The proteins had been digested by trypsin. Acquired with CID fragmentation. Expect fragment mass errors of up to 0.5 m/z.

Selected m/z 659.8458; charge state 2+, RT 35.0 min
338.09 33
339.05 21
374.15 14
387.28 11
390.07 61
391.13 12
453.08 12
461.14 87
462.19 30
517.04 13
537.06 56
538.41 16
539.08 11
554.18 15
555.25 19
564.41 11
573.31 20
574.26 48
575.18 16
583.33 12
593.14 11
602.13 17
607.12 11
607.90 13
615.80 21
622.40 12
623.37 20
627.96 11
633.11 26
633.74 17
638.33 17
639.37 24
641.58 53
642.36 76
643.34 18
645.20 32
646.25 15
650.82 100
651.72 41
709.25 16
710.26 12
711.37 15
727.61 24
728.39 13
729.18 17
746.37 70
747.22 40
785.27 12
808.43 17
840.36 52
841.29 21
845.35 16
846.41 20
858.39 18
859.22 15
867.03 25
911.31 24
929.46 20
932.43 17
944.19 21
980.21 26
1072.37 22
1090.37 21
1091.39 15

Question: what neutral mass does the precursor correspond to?
Take the m/z, subtract 1.00728, multiply what remains by 2, and you get 1317.677 Da.

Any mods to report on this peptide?
No, nothing to report.

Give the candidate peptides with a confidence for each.
- EVASSVTAIANEK, 99%

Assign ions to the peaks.
ion	m/z
prec-18^2	650.82
y4	461.14
y7	746.37
y3	390.07
b9-18	840.36
y5	574.26
y7 13C	747.22
y6	645.20
y4 13C	462.19
b10-18	911.31
y11	1090.37
b9-18 13C	841.29
b10	929.46
b6	573.31
b6-18	555.25
b9	858.39
y9	932.43
y5 13C	575.18
y8	845.35
y6 13C	646.25
y11 13C	1091.39
y3 13C	391.13